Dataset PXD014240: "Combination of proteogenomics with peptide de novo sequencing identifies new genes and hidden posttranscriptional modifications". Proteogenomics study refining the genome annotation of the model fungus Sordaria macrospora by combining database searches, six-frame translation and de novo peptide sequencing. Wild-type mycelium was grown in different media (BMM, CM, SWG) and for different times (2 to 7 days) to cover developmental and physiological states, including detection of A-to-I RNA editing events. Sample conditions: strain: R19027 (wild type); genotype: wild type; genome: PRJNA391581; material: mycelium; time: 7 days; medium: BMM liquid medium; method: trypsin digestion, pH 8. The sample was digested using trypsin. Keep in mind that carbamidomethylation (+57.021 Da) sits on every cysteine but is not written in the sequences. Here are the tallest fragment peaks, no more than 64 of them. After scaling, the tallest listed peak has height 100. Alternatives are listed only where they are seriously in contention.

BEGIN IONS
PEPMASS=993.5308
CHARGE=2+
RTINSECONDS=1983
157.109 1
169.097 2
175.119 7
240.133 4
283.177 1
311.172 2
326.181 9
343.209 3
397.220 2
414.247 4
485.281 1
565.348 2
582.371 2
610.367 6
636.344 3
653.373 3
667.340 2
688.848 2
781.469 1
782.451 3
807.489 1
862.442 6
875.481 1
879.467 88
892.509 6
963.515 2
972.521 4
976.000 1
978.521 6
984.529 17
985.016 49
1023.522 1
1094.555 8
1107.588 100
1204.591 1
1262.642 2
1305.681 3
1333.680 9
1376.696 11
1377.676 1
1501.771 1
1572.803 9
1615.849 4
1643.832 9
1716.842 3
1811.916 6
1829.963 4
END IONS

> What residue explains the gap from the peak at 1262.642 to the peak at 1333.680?
With a residue mass of 71.037, alanine (A) matches the gap of 71.038.

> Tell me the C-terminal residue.
R (arginine).

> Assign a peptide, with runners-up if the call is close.
RLGSPVPGDGSAPAAPAAAPAR
Estimated confidence: 0.99

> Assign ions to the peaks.
1107.588 is y13; 879.467 is b9; 985.016 is precursor-NH3^2; 984.529 is precursor-H2O^2; 1376.696 is y16; 1572.803 is b18; 1643.832 is b19; 1333.680 is b15; 326.181 is y3-NH3; 1094.555 is b12; 175.119 is y1; 610.367 is b6; 1811.916 is b21; 862.442 is b9-NH3; 892.509 is y10; 1829.963 is y21; 1615.849 is a19; 240.133 is int(APA); 414.247 is b4; 343.209 is y3; 636.344 is y7-NH3; 1716.842 is y20; 1305.681 is a15; 653.373 is y7; 1262.642 is b14; 667.340 is b15^2; 311.172 is int(APAA); 397.220 is b4-NH3; 169.097 is int(AP); 582.371 is a6; 688.848 is y16^2; 157.109 is y1-H2O; 1501.771 is b17; 1204.591 is y14-H2O; 875.481 is y10-NH3; 1023.522 is b11; 485.281 is y5

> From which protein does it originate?
UBX domain-containing protein 1 (SMACR_03176, A0A8S8ZYP6), residues 306 to 327.

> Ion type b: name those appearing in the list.
b4, b6, b9, b11, b12, b14, b15, b17, b18, b19 and b21.